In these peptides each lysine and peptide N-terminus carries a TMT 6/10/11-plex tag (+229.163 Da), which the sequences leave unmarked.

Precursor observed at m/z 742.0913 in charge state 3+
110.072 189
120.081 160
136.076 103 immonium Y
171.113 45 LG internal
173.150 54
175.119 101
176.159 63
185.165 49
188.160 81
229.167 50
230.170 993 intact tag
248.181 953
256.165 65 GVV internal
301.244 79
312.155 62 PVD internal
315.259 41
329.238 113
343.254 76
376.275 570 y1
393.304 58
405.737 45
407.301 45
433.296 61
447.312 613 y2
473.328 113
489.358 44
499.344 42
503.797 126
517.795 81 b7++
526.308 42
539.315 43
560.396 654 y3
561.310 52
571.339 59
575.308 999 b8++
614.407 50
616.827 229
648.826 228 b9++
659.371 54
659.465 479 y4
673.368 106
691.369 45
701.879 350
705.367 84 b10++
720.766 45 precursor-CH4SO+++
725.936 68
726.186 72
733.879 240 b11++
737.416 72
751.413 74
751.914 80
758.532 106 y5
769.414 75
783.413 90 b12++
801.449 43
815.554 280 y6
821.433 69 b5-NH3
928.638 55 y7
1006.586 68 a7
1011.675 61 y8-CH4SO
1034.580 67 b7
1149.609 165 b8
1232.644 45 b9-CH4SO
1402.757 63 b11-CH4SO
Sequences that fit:
* TRYTSPVDM[+15.9949]LGVVLAK (prob. 99%)
Modifications: oxidation on M9
Formula: C94[13C]8H172N22[15N]2O28S
Monoisotopic mass: 2223.2703 Da
Precursor error: -8.2 ppm
Cleavages seen: 9 of 15
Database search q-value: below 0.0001
From protein: Nebulin (NEB, F6U1P4)
Position in protein: 2351-2366
Neutral mass: 2223.252 Da
Order not shown by the fragments: T1-V7

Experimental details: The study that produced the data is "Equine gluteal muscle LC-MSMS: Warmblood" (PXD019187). Sample organism: Equus caballus. Sample conditions: strain: Warmblood; material: gluteus medius muscle; mixed groups: myofibrillar myopathy and control horses in one TMT10 set; extract: RIPA buffer protein extract, tryptic peptides. Digestion of the proteins employed trypsin. The instrument in this experiment was Q Exactive HF.